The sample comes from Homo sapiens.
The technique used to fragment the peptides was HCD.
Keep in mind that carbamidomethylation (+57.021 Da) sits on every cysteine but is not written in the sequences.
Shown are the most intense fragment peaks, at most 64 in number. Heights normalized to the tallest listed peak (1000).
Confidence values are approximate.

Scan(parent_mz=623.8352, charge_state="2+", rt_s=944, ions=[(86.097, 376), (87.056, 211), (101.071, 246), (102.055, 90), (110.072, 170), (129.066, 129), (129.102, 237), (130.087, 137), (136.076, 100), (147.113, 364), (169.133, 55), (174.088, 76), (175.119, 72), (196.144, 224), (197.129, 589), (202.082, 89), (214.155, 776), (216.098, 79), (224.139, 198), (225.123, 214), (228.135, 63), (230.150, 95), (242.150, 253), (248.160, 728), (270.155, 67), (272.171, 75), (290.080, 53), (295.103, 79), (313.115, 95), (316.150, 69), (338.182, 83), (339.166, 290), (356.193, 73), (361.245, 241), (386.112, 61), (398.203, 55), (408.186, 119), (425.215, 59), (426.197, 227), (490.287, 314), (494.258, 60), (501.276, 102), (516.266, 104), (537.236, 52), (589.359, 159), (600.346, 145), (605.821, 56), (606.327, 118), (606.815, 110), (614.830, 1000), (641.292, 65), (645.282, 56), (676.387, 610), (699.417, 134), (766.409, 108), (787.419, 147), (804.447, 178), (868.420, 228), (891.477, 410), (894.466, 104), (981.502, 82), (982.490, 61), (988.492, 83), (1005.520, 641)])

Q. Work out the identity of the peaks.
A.
m/z 86.097: imm L/I
m/z 87.056: imm N
m/z 101.071: a1
m/z 102.055: imm E
m/z 129.102: y1-H2O
m/z 130.087: y1-NH3
m/z 147.113: y1
m/z 174.088: internal NS-CO
m/z 202.082: internal NS
m/z 214.155: a2
m/z 216.098: internal SQ
m/z 224.139: b2-H2O
m/z 225.123: b2-NH3
m/z 228.135: internal LN
m/z 230.150: y2-H2O
m/z 242.150: b2
m/z 248.160: y2
m/z 316.150: internal SVE
m/z 338.182: b3-H2O
m/z 339.166: b3-NH3
m/z 356.193: b3
m/z 361.245: y3
m/z 425.215: b4-H2O
m/z 426.197: b4-NH3
m/z 490.287: y4
m/z 494.258: y9-H2O²⁺
m/z 589.359: y5
m/z 614.830: precursor-H2O²⁺
m/z 641.292: b6-NH3
m/z 676.387: y6
m/z 787.419: y7-NH3
m/z 804.447: y7
m/z 868.420: b8-H2O
m/z 891.477: y8
m/z 981.502: b9-H2O
m/z 982.490: b9-NH3
m/z 988.492: y9-NH3
m/z 1005.520: y9

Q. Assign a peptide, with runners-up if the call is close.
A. QLNSQSVEITK, probability 99%

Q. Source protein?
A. General vesicular transport factor p115 (USO1, O60763), residues 800 to 810.

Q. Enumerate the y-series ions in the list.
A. y1, y2, y3, y4, y5, y6, y7, y8 and y9.